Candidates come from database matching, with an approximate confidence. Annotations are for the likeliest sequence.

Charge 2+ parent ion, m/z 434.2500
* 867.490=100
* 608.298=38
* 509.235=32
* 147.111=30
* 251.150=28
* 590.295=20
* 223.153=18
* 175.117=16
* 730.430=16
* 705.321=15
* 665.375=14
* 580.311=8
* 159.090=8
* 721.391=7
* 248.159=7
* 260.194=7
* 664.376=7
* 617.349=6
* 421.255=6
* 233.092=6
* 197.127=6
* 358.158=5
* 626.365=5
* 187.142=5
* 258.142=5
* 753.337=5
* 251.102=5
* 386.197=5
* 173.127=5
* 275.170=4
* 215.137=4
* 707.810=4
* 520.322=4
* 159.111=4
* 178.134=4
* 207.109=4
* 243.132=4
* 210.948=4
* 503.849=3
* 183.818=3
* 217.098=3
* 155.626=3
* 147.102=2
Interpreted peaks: 147.11 = y1, 260.19 = y2, 617.35 = y5, 730.43 = y6, 251.15 = b2, 608.30 = b5, 721.39 = b6, 590.30 = b5-H2O, 223.15 = a2, 867.49 = precursor, 358.16 = int. IED
Top hit: HLIEDLK (confidence 55%) / HLEEVLK (confidence 5%)
Observed mass: 866.485 Da

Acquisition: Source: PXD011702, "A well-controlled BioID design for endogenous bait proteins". This one is from Homo sapiens. The digest was prepared with trypsin. Spectra from Q Exactive. Processing: isotope clusters collapsed and converted to charge 1; other peaks left as measured.